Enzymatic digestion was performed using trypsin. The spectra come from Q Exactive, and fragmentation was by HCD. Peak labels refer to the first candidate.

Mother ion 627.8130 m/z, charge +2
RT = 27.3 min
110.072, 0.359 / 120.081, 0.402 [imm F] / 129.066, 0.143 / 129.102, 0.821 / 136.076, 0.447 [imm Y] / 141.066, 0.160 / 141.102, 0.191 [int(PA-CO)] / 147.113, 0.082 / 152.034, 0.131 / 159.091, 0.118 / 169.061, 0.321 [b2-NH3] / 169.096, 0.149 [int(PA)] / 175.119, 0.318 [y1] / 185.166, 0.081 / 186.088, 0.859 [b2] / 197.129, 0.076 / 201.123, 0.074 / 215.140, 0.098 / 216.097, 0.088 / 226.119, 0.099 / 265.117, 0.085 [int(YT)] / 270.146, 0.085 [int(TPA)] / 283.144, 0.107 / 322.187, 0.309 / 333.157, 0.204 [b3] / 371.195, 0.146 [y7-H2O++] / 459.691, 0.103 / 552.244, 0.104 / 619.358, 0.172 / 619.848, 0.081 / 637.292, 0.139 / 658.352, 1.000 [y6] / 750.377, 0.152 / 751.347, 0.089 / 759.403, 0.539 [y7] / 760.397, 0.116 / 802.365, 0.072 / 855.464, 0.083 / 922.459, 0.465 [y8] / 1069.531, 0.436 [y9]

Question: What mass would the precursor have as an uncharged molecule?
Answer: 1253.611 Da, which is the difference m/z − 1.00728 multiplied by 2.

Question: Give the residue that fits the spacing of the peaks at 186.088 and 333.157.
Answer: Subtraction gives 147.069, which matches the residue mass of phenylalanine (F) (147.068).

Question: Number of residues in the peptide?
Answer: 11 amino acid residues.

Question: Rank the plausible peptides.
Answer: GQFYTPAEVSR (confidence 99%)